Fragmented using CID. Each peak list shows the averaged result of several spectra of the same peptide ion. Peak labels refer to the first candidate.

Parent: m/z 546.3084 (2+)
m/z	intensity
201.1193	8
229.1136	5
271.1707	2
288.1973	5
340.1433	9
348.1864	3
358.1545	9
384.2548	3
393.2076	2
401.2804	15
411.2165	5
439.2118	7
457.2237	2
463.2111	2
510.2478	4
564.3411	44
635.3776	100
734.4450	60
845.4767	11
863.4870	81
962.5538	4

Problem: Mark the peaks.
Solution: 288.1973 y2 +LR, 401.2804 y3 +L, 564.3411 y4 +Y, 635.3776 y5 +A, 734.4450 y6 +V, 863.4870 y7 +E, 962.5538 y8 +V, 229.1136 b2 +EV, 358.1545 b3 +E, 457.2237 b4 +V, 271.1707 y2-17, 384.2548 y3-17, 845.4767 y7-18, 340.1433 b3-18, 439.2118 b4-18, 510.2478 b5-18, 201.1193 a2, 348.1864 int. AYL, 463.2111 int. EVAY

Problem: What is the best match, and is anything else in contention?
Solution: EVEVAYLLR, high

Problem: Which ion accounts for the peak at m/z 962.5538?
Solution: m/z 962.5538 corresponds to y8, i.e. the last 8 residues (VEVAYLLR), charge 1+.

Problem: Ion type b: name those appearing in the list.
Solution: b2, b3 and b4.